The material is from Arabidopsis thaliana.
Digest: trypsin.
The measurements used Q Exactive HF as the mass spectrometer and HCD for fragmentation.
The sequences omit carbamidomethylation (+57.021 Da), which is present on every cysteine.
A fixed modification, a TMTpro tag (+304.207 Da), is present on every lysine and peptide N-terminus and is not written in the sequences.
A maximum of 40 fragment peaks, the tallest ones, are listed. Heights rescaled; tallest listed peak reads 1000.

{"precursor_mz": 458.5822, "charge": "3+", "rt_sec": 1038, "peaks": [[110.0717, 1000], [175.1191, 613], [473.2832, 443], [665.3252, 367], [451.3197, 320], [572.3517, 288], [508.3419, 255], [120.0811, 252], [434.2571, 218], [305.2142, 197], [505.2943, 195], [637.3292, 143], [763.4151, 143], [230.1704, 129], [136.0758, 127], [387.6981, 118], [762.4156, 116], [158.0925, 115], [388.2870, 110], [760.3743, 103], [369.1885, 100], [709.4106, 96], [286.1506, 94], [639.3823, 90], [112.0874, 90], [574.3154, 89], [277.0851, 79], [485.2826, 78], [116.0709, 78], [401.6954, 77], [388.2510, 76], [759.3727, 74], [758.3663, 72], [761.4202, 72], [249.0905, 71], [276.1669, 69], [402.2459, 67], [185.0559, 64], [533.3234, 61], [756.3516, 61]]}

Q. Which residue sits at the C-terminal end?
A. Arginine [R].

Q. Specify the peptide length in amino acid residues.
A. Its length is 9 residues.

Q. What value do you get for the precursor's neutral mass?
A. 1372.725 Da, i.e. (m/z − 1.00728) × 3.

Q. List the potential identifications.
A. EACHVAVQR
Match probability: 99%
Not ruled out: none in contention

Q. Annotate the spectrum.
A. 110.07 imm(H), 175.12 y1, 473.28 y4, 665.33 b3, 572.35 y5, 434.26 b1, 305.21 whole tag, 505.29 b2, 637.33 a3, 158.09 y1-NH3, 709.41 y6, 286.15 y2-NH3, 112.09 imm(R-NH3), 401.70 b4++, 402.25 y3

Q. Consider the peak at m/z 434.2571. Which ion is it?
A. The peak at m/z 434.2571 is the ion b1, which here means the first residue (E), charge 1+.

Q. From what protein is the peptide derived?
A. L-arabinokinase (ARA1, O23461), residues 579 to 587; number of other genes with the same peptide: 3.

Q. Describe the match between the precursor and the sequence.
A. A theoretical m/z of 458.5808 puts the error at +3.0 ppm.